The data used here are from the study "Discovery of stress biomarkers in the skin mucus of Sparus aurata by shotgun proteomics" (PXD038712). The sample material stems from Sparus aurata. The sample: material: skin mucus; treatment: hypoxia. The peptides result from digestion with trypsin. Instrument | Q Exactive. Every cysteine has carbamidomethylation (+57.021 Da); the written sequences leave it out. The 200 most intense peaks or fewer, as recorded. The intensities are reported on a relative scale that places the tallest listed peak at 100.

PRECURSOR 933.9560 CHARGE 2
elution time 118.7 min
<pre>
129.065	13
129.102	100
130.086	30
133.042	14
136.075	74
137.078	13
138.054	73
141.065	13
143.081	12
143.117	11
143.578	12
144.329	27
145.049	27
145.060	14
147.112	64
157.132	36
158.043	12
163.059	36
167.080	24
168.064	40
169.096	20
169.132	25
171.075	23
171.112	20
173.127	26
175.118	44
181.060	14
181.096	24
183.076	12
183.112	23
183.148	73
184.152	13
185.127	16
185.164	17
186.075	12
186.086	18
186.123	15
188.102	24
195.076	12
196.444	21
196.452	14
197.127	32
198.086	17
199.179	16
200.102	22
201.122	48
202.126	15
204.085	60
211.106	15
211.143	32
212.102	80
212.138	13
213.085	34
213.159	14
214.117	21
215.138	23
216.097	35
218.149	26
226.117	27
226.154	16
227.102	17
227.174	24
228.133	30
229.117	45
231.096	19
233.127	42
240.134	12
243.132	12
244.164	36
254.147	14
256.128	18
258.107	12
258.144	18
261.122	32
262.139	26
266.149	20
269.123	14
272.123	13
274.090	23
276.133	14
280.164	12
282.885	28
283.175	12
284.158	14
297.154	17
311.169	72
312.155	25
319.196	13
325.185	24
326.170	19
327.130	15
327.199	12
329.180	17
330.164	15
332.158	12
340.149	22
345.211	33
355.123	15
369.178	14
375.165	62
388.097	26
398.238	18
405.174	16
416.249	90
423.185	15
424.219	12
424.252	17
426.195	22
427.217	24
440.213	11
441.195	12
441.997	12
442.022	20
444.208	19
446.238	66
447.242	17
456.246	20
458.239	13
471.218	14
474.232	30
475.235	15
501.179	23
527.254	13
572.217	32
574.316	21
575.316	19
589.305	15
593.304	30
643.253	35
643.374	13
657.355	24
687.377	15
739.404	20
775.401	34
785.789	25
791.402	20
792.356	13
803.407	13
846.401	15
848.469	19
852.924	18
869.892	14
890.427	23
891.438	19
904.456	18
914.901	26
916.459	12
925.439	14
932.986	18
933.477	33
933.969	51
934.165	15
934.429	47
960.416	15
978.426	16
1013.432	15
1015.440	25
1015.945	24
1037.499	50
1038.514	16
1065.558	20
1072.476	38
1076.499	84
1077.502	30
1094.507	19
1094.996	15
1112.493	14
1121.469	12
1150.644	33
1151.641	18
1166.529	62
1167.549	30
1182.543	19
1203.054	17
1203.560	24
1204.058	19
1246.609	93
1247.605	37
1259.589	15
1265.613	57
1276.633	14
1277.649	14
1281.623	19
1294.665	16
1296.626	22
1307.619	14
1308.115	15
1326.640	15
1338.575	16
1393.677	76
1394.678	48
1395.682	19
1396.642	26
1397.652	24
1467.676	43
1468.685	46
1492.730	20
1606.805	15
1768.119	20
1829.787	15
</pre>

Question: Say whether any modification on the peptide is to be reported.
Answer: Negative.

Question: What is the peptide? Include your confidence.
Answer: YPNVFGIGDCTNLPTAK (0.99)

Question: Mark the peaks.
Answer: 129.10 y1-H2O, 130.09 y1-NH3, 133.04 immonium C(cam), 136.08 immonium Y, 137.08 immonium Y+i, 147.11 y1, 201.12 y2-NH3, 202.13 y2-NH3+i, 218.15 y2, 228.13 int. GIG, 233.13 a2, 261.12 b2, 311.17 int. PNV, 319.20 y3, 325.19 int. NLP, 329.18 int. TNL, 375.17 b3, 398.24 y4-H2O, 416.25 y4, 446.24 a4, 447.24 a4+i, 458.24 int. PNVF, 474.23 b4, 475.24 b4+i, 643.37 y6, 791.40 b7, 904.46 y8, 925.44 parent-NH3²⁺, 1076.50 y10, 1077.50 y10+i, 1246.61 y12, 1247.61 y12+i, 1338.58 b12, 1393.68 y13, 1394.68 y13+i, 1395.68 y13+2i, 1492.73 y14

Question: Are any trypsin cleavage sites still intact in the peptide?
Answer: Missed cleavages: none.

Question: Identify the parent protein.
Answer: Sulfide:quinone oxidoreductase, mitochondrial (SQOR, A0A671WFM4), residues 386 to 402.

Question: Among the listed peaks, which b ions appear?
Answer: b2, b3, b4, b7 and b12.